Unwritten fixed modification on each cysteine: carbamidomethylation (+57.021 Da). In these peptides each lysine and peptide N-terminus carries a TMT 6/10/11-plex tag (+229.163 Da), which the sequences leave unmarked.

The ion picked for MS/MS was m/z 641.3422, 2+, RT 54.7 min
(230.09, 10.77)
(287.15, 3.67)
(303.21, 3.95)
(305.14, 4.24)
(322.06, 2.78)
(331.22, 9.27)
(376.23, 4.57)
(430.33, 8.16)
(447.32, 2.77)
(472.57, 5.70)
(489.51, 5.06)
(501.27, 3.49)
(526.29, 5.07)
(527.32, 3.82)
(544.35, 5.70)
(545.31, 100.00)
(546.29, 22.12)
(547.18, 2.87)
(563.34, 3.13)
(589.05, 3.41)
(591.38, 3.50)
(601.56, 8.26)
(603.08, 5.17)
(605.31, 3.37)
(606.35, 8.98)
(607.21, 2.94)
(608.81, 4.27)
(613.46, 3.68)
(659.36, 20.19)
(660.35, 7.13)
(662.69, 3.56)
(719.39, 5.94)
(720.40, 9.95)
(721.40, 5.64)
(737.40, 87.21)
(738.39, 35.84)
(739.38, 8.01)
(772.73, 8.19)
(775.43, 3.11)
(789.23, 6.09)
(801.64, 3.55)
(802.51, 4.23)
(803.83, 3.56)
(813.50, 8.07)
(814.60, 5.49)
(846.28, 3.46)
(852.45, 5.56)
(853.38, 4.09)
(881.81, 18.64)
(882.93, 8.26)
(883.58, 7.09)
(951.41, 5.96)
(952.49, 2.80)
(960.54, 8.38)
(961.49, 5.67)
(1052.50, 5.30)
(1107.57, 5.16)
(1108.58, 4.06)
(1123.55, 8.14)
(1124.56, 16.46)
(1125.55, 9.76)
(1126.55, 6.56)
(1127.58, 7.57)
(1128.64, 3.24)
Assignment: TVDNPGFFR
Confidence in the match: confident, 99%
Other contenders: none close
Mods: only the fixed ones
Mass error: -1.4 ppm
Matched intensity: 64%
Order not shown by the fragments: none
Annotated peaks: 545.31 (b3), 737.40 (y6), 738.39 (y6 iso1), 546.29 (b3 iso1), 659.36 (b4), 720.40 (y6-NH3), 331.22 (b1), 606.35 (y5-NH3), 960.54 (b7), 430.33 (b2), 813.50 (b6), 660.35 (b4 iso1), 951.41 (y8), 719.39 (y6-H2O), 961.49 (b7 iso1), 721.40 (y6-NH3 iso1), 852.45 (y7), 814.60 (b6 iso1), 1107.57 (b8), 526.29 (y4), 305.14 (y2-NH3), 1108.58 (b8 iso1), 303.21 (a1), 605.31 (y5-H2O), 607.21 (y5-NH3 iso1), 952.49 (y8 iso1), 322.06 (y2)

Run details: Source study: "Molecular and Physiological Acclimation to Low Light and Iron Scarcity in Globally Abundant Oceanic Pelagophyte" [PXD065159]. Sampled organism(s): Pelagomonas calceolata. Conditions of this sample: strain: CCMP1756; material: cells; medium: Aquil synthetic seawater; mixed conditions: iron replete, deplete and resupply at high and low light, day and night, plus pooled reference; fraction: 10. Digested with trypsin. The mass spectrometer used was LTQ Orbitrap Velos, with CID as the fragmentation method. The fragment scans are low resolution (about ±0.5 m/z).